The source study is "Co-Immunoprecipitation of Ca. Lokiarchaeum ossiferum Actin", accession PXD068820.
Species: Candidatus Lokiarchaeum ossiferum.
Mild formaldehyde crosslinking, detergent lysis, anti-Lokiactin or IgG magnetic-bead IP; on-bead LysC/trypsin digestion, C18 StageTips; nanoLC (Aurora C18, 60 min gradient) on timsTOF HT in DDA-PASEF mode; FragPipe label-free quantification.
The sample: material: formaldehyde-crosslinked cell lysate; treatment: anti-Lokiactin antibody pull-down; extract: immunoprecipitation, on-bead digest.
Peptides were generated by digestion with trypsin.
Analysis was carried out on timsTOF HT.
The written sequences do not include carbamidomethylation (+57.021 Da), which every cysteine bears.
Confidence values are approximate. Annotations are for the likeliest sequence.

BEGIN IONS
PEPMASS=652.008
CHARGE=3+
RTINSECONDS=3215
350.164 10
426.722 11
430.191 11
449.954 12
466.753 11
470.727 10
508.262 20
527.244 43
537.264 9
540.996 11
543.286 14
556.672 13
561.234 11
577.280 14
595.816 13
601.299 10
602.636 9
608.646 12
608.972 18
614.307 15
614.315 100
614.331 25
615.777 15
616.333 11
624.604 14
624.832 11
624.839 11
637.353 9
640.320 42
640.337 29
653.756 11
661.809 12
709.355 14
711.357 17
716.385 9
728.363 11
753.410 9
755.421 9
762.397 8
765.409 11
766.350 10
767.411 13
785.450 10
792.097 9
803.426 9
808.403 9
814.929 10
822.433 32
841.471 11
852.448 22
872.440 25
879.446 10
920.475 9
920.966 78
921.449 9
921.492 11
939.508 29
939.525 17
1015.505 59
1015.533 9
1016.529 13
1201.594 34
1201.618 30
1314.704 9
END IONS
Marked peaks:
765.409	y6
852.448	y7
426.722	y7++
1015.505	y8
508.262	y8++
1201.618	y10
601.299	y10++
1314.704	y11
814.929	y14++
872.440	y15++
920.966	y16++
614.315	y16+++
527.244	b5
640.337	b6
753.410	b7
939.508	b9
762.397	y13-H2O++
822.433	b8-H2O
921.492	b9-H2O
430.191	internal DSNL
Hits:
#1 IPDSNLISVYSLDFDKK, 99%
Mods: none
Monoisotopic mass: 1953.0095 Da
Intensity explained: 49%
Backbone bonds with an ion: 9 of 16
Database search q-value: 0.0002
From protein: Galactokinase (galK, A0ABY6HQW0)
Observed mass: 1953.002 Da
Order taken from the database: S4-N5, S8-V9, L12-K17